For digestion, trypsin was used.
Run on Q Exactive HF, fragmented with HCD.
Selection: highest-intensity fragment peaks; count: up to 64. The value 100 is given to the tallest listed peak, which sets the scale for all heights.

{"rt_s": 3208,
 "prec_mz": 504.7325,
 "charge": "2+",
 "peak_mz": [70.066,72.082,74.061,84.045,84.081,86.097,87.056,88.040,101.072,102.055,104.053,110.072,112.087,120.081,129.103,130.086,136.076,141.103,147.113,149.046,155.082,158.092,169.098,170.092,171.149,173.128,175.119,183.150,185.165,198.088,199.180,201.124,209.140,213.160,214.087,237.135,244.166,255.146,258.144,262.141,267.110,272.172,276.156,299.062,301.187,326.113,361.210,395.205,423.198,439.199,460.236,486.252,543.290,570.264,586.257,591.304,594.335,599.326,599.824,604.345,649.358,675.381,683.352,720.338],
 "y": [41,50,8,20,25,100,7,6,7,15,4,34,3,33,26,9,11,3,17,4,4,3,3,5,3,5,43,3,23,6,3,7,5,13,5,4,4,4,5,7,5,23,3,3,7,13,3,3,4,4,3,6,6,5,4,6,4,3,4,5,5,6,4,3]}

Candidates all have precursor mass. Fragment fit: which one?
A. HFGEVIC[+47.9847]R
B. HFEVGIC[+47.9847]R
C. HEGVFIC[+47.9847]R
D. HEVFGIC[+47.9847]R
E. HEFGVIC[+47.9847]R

Candidate C.

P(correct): 90%
Peak assignments: 175.119 -> y1, 326.113 -> y2, 439.199 -> y3, 586.257 -> y4, 267.110 -> b2, 423.198 -> b4, 570.264 -> b5, 683.352 -> b6, 158.092 -> y1-17, 395.205 -> a4, 72.082 -> immonium V, 84.045 -> immonium E-18, 86.097 -> immonium L/I, 102.055 -> immonium E, 110.072 -> immonium H, 112.087 -> immonium R-17, 120.081 -> immonium F